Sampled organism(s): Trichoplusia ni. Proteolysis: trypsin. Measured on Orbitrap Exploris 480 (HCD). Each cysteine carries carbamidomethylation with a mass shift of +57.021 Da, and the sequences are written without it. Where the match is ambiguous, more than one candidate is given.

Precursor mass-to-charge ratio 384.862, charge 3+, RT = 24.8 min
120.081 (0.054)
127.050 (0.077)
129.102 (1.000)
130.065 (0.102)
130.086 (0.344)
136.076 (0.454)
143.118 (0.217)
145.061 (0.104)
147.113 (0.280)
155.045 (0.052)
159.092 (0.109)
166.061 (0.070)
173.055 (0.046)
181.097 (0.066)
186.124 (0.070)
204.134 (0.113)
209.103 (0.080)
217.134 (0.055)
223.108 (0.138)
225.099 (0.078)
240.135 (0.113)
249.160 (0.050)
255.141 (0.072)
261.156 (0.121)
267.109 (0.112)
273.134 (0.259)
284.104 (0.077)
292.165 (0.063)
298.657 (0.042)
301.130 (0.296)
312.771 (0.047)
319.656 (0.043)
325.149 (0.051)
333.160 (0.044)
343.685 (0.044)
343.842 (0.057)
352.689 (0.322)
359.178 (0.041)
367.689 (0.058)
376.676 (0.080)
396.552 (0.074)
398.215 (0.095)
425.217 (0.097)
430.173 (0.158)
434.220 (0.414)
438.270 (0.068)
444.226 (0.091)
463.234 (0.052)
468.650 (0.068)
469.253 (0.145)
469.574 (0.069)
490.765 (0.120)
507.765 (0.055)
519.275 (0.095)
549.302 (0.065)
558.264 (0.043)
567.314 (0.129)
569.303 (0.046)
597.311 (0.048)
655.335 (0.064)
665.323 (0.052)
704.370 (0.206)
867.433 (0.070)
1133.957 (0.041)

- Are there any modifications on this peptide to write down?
  No, none to report.

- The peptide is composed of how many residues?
  Length: 9 residues.

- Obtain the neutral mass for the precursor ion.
  1151.564 Da, calculated as (m/z − 1.00728) × 3.

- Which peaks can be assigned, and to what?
  147.113 y1, 438.270 y3, 567.314 y4, 704.370 y5, 352.689 y5^2+, 867.433 y6, 434.220 y6^2+, 490.765 y7^2+, 519.275 y8^2+, 173.055 b2, 129.102 y1-H2O, 130.086 y1-NH3, 549.302 y4-H2O, 343.685 y5-H2O^2+, 425.217 y6-H2O^2+, 155.045 b2-H2O, 145.061 a2, 430.173 int YHE, 558.264 int HEYK, 136.076 immonium Y

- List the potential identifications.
  #1 DGLYHEYKK: 99%

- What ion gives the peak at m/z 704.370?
  The ion y5 gives the peak at m/z 704.370; it corresponds to the last 5 residues (HEYKK), charge 1+.